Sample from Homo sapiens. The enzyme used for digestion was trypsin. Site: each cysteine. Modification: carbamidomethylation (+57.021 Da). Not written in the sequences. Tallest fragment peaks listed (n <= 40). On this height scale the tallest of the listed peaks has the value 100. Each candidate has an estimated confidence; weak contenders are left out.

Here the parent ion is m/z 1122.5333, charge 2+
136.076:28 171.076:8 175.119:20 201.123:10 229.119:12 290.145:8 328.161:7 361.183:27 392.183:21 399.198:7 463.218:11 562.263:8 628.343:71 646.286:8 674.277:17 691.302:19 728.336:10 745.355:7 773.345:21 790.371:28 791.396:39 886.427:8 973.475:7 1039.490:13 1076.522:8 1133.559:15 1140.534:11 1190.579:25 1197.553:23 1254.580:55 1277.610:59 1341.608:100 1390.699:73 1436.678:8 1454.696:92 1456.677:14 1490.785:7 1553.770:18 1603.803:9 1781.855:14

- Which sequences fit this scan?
  DLYANNVLSGGTTM[+15.9949]YPGIADR (confidence 99%)

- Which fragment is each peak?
  1341.61 -> y13; 1454.70 -> y14; 1390.70 -> y14-64; 628.34 -> y6; 1277.61 -> y13-64; 1254.58 -> y12; 791.40 -> y7; 136.08 -> immonium Y; 790.37 -> b7; 361.18 -> y3; 1190.58 -> y12-64; 1197.55 -> y11; 773.35 -> b7-17; 392.18 -> b3; 175.12 -> y1; 691.30 -> b6; 1553.77 -> y15; 674.28 -> b6-17; 1133.56 -> y11-64; 1781.86 -> y17; 1039.49 -> y9; 229.12 -> b2; 463.22 -> b4; 1140.53 -> y10; 201.12 -> a2; 1603.80 -> y16-64; 886.43 -> b8-17; 1436.68 -> y14-18; 290.15 -> y2; 562.26 -> y10-17(2+); 399.20 -> int(ANNV); 973.48 -> b9-17; 328.16 -> int(NNV)